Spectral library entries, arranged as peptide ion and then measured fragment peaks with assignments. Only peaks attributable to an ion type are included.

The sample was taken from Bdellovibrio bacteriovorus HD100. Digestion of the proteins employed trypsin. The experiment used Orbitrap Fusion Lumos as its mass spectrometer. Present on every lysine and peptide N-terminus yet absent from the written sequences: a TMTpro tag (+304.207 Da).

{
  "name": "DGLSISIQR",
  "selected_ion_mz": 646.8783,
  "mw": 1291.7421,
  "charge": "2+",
  "mz_array": [175.118,201.123,258.144,270.144,286.150,288.155,303.177,305.214,329.180,399.233,416.260,420.240,477.262,486.267,503.291,562.352,590.345,616.375,637.872,659.367,677.377,703.412,762.467,772.452,790.461,816.489,849.494,855.504,856.489,859.482,873.512,877.493,962.581,972.570,990.579],
  "intensity_array": [197,35,15,36,147,19,52,43,17,41,31,191,45,47,60,50,129,40,90,108,232,67,38,45,132,21,16,38,20,124,999,193,21,53,39],
  "annotation": ["y1","int. LS","int. GLS","int. SIS-H2O","y2-NH3","int. SIS","y2","intact tag","int. SIQ","y3-NH3","y3","b1","b2","y4-NH3","y4","a3","b3","y5","precursor-H2O++","b4-H2O","b4","y6","a5","b5-H2O","b5","y7","a6","y8-H2O","y8-NH3","b6-H2O","y8","b6","a7","b7-H2O","b7"]
}
P(correct): 0.99

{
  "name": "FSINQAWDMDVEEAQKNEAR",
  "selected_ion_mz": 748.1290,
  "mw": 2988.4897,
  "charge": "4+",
  "mz_array": [159.091,175.119,243.108,246.156,247.074,302.112,305.214,362.102,452.282,521.305,539.314,560.823,624.405,625.342,634.387,652.398,689.863,739.399,766.439,796.916,862.427,894.502,911.430,919.944,948.509,965.536,1012.981,1013.485,1378.717],
  "intensity_array": [477,237,204,96,92,109,186,166,314,281,999,202,133,179,156,832,324,410,661,358,427,163,101,629,109,357,369,830,139],
  "annotation": ["W immonium","y1","int. NQ","y2","int. DM","int. WD","intact tag","int. DMD","b1","b2-H2O","b2","y7++","a3","y8++","b3-H2O","b3","y9++","y10++","b4","y11++","y12++","b5","y13-NH3++","y13++","b6-NH3","b6","y14++","y14++ isotope","y9"]
}
P(correct): 0.99

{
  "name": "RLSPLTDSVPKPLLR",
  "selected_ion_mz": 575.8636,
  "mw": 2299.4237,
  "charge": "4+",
  "mz_array": [175.118,211.144,217.081,231.160,271.176,288.203,305.213,322.706,324.227,331.219,371.231,436.289,478.299,481.312,498.340,514.350,544.324,578.834,587.840,601.703,607.400,637.375,644.404,664.910,671.750,715.438,820.502,1027.690,1087.637,1174.678,1245.746,1273.742],
  "intensity_array": [335,81,32,70,54,36,136,38,53,146,89,85,72,98,292,540,999,186,842,536,577,499,365,187,147,691,249,185,108,117,137,132],
  "annotation": ["y1","int. PL","int. TD","b1++","y2-NH3","y2","intact tag","b3-NH3++","int. PLL","b3++","b4-NH3++","b5++","b6-NH3++","y4-NH3","y4","y6++","b7++","b8-H2O++","b8++","b11+++","y8++","b9++","b3-NH3","y9++","b13+++","y10++","y12++","y6","b7","b8","a9","b9"]
}
P(correct): 0.99

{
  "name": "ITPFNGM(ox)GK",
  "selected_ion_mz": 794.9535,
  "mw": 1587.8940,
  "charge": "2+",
  "mz_array": [305.214,390.303,418.298,451.319,491.349,508.341,519.346,591.380,648.401,712.397,745.462,762.440,762.954,877.508,1006.562,1070.562,1107.611,1171.613],
  "intensity_array": [174,261,506,107,53,154,499,50,143,70,50,134,999,111,448,160,183,76],
  "annotation": ["intact tag","a1","b1","y1","a2","y2","b2","y3-CH4SO","y4-CH4SO","y4","b4-H2O","y5-CH4SO","precursor-CH4SO++","b5","y7-CH4SO","y7","y8-CH4SO","y8"]
}
P(correct): 0.99

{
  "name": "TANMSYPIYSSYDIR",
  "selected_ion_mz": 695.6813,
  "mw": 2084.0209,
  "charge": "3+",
  "mz_array": [136.075,175.118,183.149,211.143,271.176,288.202,305.214,366.128,374.207,403.229,406.261,459.287,477.298,557.282,563.345,566.292,591.341,653.323,722.383,740.354,781.417,791.402,809.413,885.412,886.393,903.418,944.481,954.462,972.475,1016.499,1095.546,1096.534,1113.554,1276.619],
  "intensity_array": [613,108,333,156,30,759,64,31,56,30,153,27,211,51,36,40,823,102,279,337,87,745,567,24,31,813,124,147,273,238,42,33,999,44],
  "annotation": ["Y immonium","y1","int. PI-CO","int. PI","y2-NH3","y2","intact tag","int. SYD","int. YPI","y3","b1","b2-H2O","b2","y9++","a3","y4","b3","y5","b4","y6","a5","b5-H2O","b5","y7-H2O","y7-NH3","y7","a6","b6-H2O","b6","y8","y9-H2O","y9-NH3","y9","y10"]
}
P(correct): 0.99